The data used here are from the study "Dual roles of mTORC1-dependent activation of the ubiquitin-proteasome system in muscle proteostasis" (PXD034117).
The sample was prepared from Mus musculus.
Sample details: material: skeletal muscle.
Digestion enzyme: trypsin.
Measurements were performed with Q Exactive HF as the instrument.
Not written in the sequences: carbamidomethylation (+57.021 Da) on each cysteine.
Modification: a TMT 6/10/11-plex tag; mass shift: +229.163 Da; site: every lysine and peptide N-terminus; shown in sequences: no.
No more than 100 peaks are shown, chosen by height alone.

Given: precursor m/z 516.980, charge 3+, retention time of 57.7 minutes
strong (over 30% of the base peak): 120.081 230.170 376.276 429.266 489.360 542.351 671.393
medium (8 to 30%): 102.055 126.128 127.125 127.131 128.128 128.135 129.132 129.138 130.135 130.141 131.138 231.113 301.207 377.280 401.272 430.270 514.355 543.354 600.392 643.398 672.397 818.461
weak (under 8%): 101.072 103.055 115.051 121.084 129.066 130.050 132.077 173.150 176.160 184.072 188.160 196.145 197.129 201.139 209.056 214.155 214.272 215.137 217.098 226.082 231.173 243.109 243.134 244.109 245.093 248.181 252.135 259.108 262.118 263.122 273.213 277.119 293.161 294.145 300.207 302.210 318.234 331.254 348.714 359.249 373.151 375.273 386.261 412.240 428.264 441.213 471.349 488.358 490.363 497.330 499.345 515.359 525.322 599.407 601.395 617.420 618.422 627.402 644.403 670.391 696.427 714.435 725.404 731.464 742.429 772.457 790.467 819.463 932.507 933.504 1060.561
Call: AQLEFNQIK [very high]
Mods: only the fixed ones
Elemental formula: C65[13C]8H119N15[15N]2O19
Theoretical neutral mass: 1547.9077 Da
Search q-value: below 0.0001
Stretches of unproven order: none
Identified fragments:
376.276  y1
120.081  imm(F)
429.266  b2
671.393  b4
542.351  b3
489.360  y2
230.170  cleaved tag
128.135  reporter
129.132  reporter
301.207  b1
127.125  reporter
131.138  reporter
126.128  reporter
129.138  reporter
514.355  a3
127.131  reporter
130.135  reporter
672.397  b4+i
643.398  a4
377.280  y1+i
102.055  imm(E)
130.141  reporter
128.128  reporter
430.270  b2+i
600.392  y3-NH3
401.272  a2
818.461  b5
543.354  b3+i
617.420  y3
490.363  y2+i
262.118  internal FN
273.213  a1
121.084  imm(F)+i
101.072  imm(Q)
644.403  a4+i
790.467  a5
932.507  b6
515.359  a3+i
731.464  y4
525.322  b3-NH3
243.109  internal NQ
259.108  internal EF-H2O
601.395  y3-NH3+i
714.435  y4-NH3
359.249  y1-NH3
819.463  b5+i
215.137  internal LE-CO
599.407  y3-H2O
231.173  cleaved tag+i
302.210  b1+i
277.119  internal EF
933.504  b6+i
263.122  internal FN+i
618.422  y3+i
243.134  internal LE
412.240  b2-NH3
471.349  y2-H2O
1060.561  b7